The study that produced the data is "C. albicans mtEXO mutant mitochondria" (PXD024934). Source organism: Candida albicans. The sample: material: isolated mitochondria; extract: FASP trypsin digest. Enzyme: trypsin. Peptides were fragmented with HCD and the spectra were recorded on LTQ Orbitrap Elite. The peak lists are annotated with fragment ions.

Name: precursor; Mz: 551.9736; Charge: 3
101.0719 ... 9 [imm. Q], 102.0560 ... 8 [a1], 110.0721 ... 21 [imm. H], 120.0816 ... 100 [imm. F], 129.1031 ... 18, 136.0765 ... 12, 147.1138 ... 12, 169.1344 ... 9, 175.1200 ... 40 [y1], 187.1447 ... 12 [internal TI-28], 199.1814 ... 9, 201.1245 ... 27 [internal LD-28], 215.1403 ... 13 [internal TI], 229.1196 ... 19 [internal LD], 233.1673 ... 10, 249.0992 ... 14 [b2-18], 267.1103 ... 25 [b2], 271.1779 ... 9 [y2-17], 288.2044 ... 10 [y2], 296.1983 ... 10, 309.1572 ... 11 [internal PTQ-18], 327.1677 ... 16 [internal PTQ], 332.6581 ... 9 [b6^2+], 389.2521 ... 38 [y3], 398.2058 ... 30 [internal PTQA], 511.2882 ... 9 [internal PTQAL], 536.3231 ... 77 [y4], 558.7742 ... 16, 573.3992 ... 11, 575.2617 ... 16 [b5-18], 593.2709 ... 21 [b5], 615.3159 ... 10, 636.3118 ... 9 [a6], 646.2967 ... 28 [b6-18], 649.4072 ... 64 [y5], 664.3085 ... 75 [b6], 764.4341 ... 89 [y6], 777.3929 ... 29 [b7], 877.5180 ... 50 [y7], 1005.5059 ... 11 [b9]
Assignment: EHPTQALLDLFTIR
P(correct): 99%
Modified residues: none
Calculated monoisotopic mass: 1652.8886 Da
Precursor error: +6.3 ppm
Backbone bonds with an ion: 10 of 13
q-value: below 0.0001
Source protein: Pyrimidine-specific carbamoyl phosphate synthase-aspartate carbamoyl transferase (URA2, A0A1D8PTD1)
Organism: Candida albicans